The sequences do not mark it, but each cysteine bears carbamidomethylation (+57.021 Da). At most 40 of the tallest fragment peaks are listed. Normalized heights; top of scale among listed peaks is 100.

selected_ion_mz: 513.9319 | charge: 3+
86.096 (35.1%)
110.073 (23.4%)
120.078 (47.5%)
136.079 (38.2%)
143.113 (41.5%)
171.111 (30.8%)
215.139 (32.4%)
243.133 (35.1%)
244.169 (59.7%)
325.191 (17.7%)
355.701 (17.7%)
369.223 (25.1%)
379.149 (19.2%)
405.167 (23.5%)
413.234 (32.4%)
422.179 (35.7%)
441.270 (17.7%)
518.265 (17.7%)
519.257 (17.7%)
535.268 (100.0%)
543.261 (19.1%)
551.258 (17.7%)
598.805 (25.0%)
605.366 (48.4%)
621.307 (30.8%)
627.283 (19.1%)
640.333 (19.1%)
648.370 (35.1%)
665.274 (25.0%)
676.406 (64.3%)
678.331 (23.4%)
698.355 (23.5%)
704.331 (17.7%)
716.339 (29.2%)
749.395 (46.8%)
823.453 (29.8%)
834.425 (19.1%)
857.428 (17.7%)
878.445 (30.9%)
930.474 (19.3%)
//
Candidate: GIYSQLETLICSR
Est. probability: 90%
Alternatives: none close
PTMs: only the fixed ones
Molecular formula: C66H110N18O22S
Calculated monoisotopic mass: 1538.7763 Da
Error: -1.6 ppm
Intensity explained: 23%
Organism: Homo sapiens
What each peak is: y3 +CSR (422.179) | y4 +I (535.268) | y6 +TL (749.395) | y7 +E (878.445) | b2 +GI (171.111) | Imm-L/I (86.096)

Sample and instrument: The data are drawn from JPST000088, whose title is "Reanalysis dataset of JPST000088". In terms of species, the sample is from Homo sapiens. Human dermal fibroblast proteome digested, analysed without prefractionation on a two-meter-long monolithic silica C18 capillary column coupled to a TripleTOF 5600; searched with ProteinPilot, X!Tandem and Comet at 1% FDR. Proteolytic enzyme: trypsin. Instrument of acquisition: TripleTOF 5600.